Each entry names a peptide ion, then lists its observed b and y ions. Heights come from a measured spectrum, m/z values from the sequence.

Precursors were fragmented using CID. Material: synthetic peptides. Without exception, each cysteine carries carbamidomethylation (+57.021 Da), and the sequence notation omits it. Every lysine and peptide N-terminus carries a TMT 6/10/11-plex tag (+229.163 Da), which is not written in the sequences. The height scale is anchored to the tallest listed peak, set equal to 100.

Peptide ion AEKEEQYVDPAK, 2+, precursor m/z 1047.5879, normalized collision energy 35
376.276,14 = y1
447.313,2 = y2
544.366,100 = y3
587.329,1 = b6²⁺
659.393,7 = y4
668.861,2 = b7²⁺
718.395,1 = b8²⁺
758.461,2 = y5
775.909,20 = b9²⁺
787.508,3 = b3
832.967,5 = y10²⁺
859.954,2 = b11²⁺
897.488,2 = y11²⁺
916.550,7 = b4
921.524,3 = y6
1173.652,6 = b6
1178.625,3 = y8
1307.668,1 = y9
1336.715,6 = b7
1435.783,8 = b8
1550.810,97 = b9
1718.900,2 = b11

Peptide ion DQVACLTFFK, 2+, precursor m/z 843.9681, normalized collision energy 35
345.197,52 = b1
376.276,44 = y1
473.256,69 = b2
522.791,4 = y6²⁺
523.344,55 = y2
572.324,66 = b3
643.361,58 = b4
670.413,59 = y3
671.873,13 = y9²⁺
771.460,76 = y4
803.392,53 = b5
884.544,37 = y5
916.476,44 = b6
1017.524,36 = b7
1044.575,61 = y6
1115.612,100 = y7
1164.592,23 = b8
1214.681,29 = y8
1311.661,26 = b9
1342.739,37 = y9

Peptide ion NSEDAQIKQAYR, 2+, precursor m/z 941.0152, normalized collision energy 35
338.182,2 = y2
344.213,5 = b1
409.219,3 = y3
431.245,4 = b2
537.278,6 = y4
560.288,12 = b3
603.861,51 = y8²⁺
661.375,8 = y9²⁺
672.880,5 = b8²⁺
675.315,95 = b4
736.909,12 = b9²⁺
746.352,6 = b5
769.412,5 = y11²⁺
772.428,10 = b10²⁺
853.959,28 = b11²⁺
874.410,16 = b6
894.536,16 = y5
987.494,8 = b7
1007.620,10 = y6
1135.678,7 = y7
1206.716,100 = y8
1321.743,13 = y9
1344.752,6 = b8
1450.785,4 = y10
1472.811,4 = b9
1537.817,7 = y11
1543.848,3 = b10
1706.911,11 = b11

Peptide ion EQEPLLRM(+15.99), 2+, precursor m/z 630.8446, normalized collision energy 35
359.213,20 = b1
548.323,100 = y4
616.314,100 = b3
645.375,40 = y5
826.451,40 = b5
939.535,20 = b6

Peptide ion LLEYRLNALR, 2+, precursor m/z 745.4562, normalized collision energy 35
288.203,3 = y2
343.254,49 = b1
359.240,9 = y3
371.738,3 = y6²⁺
453.269,16 = y7²⁺
456.338,28 = b2
473.283,17 = y4
517.791,7 = y8²⁺
566.340,5 = b7²⁺
574.333,25 = y9²⁺
585.381,100 = b3
586.367,53 = y5
601.858,18 = b8²⁺
658.400,45 = b9²⁺
748.444,3 = b4
904.545,12 = b5
905.532,68 = y7
1017.629,11 = b6
1034.574,17 = y8
1131.672,17 = b7
1147.658,20 = y9
1202.709,8 = b8
1315.794,89 = b9

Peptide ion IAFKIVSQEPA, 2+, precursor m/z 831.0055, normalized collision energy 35
343.254,6 = b1
414.291,3 = b2
444.209,2 = y4
516.354,7 = b5²⁺
561.360,2 = b3
565.889,17 = b6²⁺
609.405,5 = b7²⁺
624.363,2 = y9²⁺
630.309,2 = y6
659.882,5 = y10²⁺
673.434,13 = b8²⁺
737.955,100 = b9²⁺
743.393,3 = y7
786.482,13 = b10²⁺
918.618,3 = b4
1031.702,4 = b5
1100.651,2 = y8
1130.770,7 = b6
1217.802,3 = b7
1247.720,2 = y9
1318.757,4 = y10
1345.861,2 = b8
1474.903,4 = b9

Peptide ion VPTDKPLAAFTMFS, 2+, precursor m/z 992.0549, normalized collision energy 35
329.239,26 = b1
527.339,3 = b3
605.384,12 = b7²⁺
632.275,2 = y5
640.903,21 = b8²⁺
642.366,67 = b4
671.376,7 = y10²⁺
676.421,28 = b9²⁺
749.955,54 = b10²⁺
774.349,1 = y7
779.413,10 = y12²⁺
800.479,64 = b11²⁺
827.939,5 = y13²⁺
865.999,100 = b12²⁺
887.433,1 = y8
939.534,60 = b13²⁺
999.624,12 = b5
1209.761,7 = b7
1280.798,7 = b8
1341.744,53 = y10
1351.835,6 = b9
1456.771,2 = y11
1498.903,4 = b10
1557.818,1 = y12
1599.951,1 = b11
1654.871,44 = y13